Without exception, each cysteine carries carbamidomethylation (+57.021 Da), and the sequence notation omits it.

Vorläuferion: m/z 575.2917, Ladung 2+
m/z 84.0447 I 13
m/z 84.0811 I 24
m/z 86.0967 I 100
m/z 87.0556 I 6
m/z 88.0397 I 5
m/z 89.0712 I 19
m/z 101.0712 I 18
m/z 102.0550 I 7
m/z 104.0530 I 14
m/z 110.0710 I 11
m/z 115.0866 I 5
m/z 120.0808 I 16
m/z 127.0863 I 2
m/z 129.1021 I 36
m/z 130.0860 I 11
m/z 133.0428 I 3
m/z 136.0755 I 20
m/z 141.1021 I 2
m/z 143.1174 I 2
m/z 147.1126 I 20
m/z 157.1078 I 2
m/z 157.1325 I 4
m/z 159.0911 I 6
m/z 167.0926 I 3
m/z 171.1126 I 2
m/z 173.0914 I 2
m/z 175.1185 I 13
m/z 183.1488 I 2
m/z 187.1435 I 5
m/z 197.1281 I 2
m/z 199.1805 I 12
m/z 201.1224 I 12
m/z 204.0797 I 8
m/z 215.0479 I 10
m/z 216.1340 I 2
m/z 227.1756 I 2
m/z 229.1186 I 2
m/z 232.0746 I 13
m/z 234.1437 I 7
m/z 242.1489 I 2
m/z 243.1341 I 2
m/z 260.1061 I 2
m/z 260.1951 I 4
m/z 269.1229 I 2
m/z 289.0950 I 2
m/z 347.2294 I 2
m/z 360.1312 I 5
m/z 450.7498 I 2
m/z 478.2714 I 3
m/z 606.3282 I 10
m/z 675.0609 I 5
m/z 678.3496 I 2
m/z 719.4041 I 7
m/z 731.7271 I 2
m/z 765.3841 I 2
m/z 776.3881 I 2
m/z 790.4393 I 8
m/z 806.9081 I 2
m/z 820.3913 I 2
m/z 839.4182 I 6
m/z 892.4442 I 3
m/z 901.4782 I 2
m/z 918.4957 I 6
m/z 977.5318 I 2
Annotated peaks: 147.1126 is y1+ +K, 234.1437 is y2+ +S, 347.2294 is y3+ +L, 478.2714 is y4+ +M, 606.3282 is y6+ +GA, 719.4041 is y7+ +L, 790.4393 is y8+ +A, 918.4957 is y9+ +Q, 232.0746 is b2+ +AC, 360.1312 is b3+ +Q, 129.1021 is y1-H2O+, 130.0860 is y1-NH3+, 216.1340 is y2-H2O+, 901.4782 is y9-NH3+, 450.7498 is y9-H2O++, 204.0797 is a2+, 143.1174 is int LG-CO, 171.1126 is int LG, 201.1224 is int LS, 242.1489 is int ALG, 260.1061 is int GAM, 289.0950 is int CQ, 84.0447 is immonium Q-NH3, 84.0811 is immonium K-NH3, 86.0967 is immonium L/I, 101.0712 is immonium Q, 104.0530 is immonium M, 133.0428 is immonium C(cam)
Proposed peptide: ACQALGAMLSK (0.99)
Precursor mass error: +0.6 ppm
Intensity explained: 63%
Cleavages seen: 8 of 10
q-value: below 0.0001
From protein: Negative elongation factor C/D (NELFCD, Q8IXH7)
Position in protein: 292-302
Taxon: Homo sapiens
Neutral mass: 1148.569 Da

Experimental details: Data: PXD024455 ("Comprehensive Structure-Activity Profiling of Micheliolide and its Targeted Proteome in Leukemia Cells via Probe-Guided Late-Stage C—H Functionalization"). The sample derives from Homo sapiens. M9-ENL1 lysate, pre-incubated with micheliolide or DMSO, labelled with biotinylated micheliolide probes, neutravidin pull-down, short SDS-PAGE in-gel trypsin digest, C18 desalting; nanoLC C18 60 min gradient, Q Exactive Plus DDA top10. Experimental condition: strain: M9-ENL1; material: cell lysate; extract: neutravidin pull-down with biotinylated micheliolide probe. The digestion used trypsin. Instrument used: Q Exactive Plus. Fragmentation used: HCD.